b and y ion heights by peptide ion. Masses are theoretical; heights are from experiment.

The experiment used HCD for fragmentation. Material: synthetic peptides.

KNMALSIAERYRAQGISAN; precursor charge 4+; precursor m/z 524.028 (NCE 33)
133.061:100%[y1] 204.098:5%[y2] 291.130:1%[y3] 323.173:1%[b6^2] 374.186:3%[b3] 445.223:5%[b4] 490.251:1%[y9^2] 502.273:1%[b13^3]
544.959:1%[b14^3] 557.805:2%[b10^2] 558.307:6%[b5] 563.967:10%[b15^3] 568.302:1%[y10^2] 589.294:2%[y6] 601.661:16%[b16^3] 630.672:60%[b17^3]
639.337:12%[b11^2] 654.351:43%[b18^3] 660.331:5%[y7] 668.342:1%[y12^2] 717.388:2%[b12^2] 724.884:2%[y13^2] 768.400:2%[y14^2] 816.432:3%[y8]
816.936:1%[b14^2] 824.942:8%[y15^2] 845.446:2%[b15^2] 860.460:9%[y16^2] 901.988:3%[b16^2] 945.504:10%[b17^2]

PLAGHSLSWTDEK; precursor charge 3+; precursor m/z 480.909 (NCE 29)
147.113:25%[y1] 211.144:30%[b2] 238.634:42%[b5^2] 276.155:77%[y2] 282.150:60%[b6^2] 282.181:4%[b3] 338.692:16%[b7^2] 339.203:9%[b4]
339.658:1%[y5^2] 382.208:15%[b8^2] 383.174:2%[y6^2] 391.182:14%[y3] 475.248:66%[b9^2] 476.262:23%[b5] 492.230:27%[y4] 525.772:3%[b10^2]
551.762:19%[y9^2] 563.294:40%[b6] 580.273:16%[y10^2] 583.285:30%[b11^2] 615.791:81%[y11^2] 647.807:3%[b12^2] 672.333:100%[y12^2] 676.378:7%[b7]
678.309:21%[y5] 763.410:9%[b8] 765.341:69%[y6] 878.425:16%[y7] 949.489:2%[b9] 965.457:19%[y8] 1050.537:2%[b10] 1165.564:2%[b11]

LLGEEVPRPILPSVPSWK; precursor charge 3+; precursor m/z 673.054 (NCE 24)
147.113:1%[y1] 227.175:21%[b2] 284.197:3%[b3] 333.192:1%[y2] 400.719:5%[y7^2] 413.239:2%[b4] 420.224:1%[y3] 447.756:1%[b8^2]
457.261:1%[y8^2] 496.282:1%[b9^2] 517.277:4%[y4] 542.282:1%[b5] 552.824:1%[b10^2] 562.329:1%[y10^2] 609.366:2%[b11^2] 616.345:1%[y5]
640.380:1%[y11^2] 641.350:2%[b6] 688.906:15%[y12^2] 703.377:1%[y6] 738.440:6%[y13^2] 750.943:1%[b14^2] 800.430:6%[y7] 802.962:12%[y14^2]
867.483:5%[y15^2] 894.504:1%[b8] 895.994:100%[y16^2] 913.514:1%[y8] 952.536:10%[y17^2] 991.557:1%[b9] 1104.641:1%[b10] 1123.651:1%[y10]
1217.725:1%[b11] 1376.805:1%[y12]

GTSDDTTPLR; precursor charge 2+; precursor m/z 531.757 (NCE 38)
159.076:49%[b2] 175.119:43%[y1] 385.256:88%[y3] 486.303:57%[y4] 587.351:95%[y5] 702.378:80%[y6] 817.405:49%[y7] 904.437:100%[y8]

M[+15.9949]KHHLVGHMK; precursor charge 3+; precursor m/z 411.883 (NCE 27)
147.113:44%[y1] 275.631:16%[b4^2] 276.138:24%[b2] 278.153:41%[y2] 332.173:48%[b5^2] 342.697:16%[y6^2] 381.708:14%[b6^2] 410.218:5%[b7^2]
411.226:56%[y7^2] 413.197:16%[b3] 415.212:11%[y3] 472.234:58%[y4] 478.748:80%[b8^2] 479.756:72%[y8^2] 543.803:20%[y9^2] 550.255:21%[b4]
571.302:100%[y5] 684.386:43%[y6] 821.445:20%[y7]